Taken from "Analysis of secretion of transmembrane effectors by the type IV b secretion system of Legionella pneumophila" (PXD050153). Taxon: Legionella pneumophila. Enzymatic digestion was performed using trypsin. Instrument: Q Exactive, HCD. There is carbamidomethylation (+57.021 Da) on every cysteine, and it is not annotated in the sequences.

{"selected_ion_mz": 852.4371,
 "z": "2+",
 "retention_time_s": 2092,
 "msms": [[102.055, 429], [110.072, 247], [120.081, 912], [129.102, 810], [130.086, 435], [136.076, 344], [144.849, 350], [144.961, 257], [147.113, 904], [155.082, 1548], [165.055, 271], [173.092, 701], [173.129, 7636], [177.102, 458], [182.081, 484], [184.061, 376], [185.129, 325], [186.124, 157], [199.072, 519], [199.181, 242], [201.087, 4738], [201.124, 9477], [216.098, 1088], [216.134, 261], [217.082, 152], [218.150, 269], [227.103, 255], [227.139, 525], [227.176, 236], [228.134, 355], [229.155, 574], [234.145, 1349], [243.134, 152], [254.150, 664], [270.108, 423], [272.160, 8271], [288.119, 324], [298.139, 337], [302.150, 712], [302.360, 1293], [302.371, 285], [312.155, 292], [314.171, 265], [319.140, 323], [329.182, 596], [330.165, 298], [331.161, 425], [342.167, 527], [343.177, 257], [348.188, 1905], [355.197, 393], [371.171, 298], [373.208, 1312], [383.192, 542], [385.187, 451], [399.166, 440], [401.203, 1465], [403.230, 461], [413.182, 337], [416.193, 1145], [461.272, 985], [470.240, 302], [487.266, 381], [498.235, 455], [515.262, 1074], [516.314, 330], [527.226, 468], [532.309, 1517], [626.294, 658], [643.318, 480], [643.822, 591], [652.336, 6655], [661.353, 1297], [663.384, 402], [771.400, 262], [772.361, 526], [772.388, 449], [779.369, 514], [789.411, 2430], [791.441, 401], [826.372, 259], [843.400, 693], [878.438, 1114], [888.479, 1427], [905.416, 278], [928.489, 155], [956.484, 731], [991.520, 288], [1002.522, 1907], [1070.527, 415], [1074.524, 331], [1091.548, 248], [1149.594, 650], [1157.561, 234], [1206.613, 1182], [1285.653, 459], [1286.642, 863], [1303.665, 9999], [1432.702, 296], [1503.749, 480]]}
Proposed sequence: SIAEPGFNVQEALNSK (prob. 0.99)
Molecular formula: C74H118N20O26; Calculated monoisotopic mass: 1702.8526 Da; Precursor error: +4.1 ppm; Explained intensity: 78%; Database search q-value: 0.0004; Precursor neutral mass: 1702.860 Da
Fragment assignments: y12 (1303.665), b2 (201.124), b3 (272.160), a2 (173.129), y12²⁺ (652.336), internal AE (201.087), y7 (789.411), y9 (1002.522), y3 (348.188), internal PG (155.082), y5 (532.309), b4 (401.203), y8 (888.479), y2 (234.145), a4 (373.208), y6 (661.353), y11 (1206.613), internal PGFN (416.193), internal PGFNV (515.262), y4 (461.272), F immonium (120.081), y1 (147.113), y12-NH3 (1286.642), y1-H2O (129.102), internal PGF (302.150), internal AE-CO (173.092), b3-H2O (254.150), y10 (1149.594), y12-NH3²⁺ (643.822), b4-H2O (383.192), internal PGFNVQ (643.318), y14 (1503.749), y12-H2O (1285.653), y7-NH3 (772.388), y1-NH3 (130.086), E immonium (102.055), y3-NH3 (331.161), internal VQ (228.134), internal AEP (298.139), internal IA (185.129), internal GFN (319.140), y13 (1432.702), internal IAE (314.171), y7-H2O (771.400), y2-H2O (216.134), internal EP (227.103)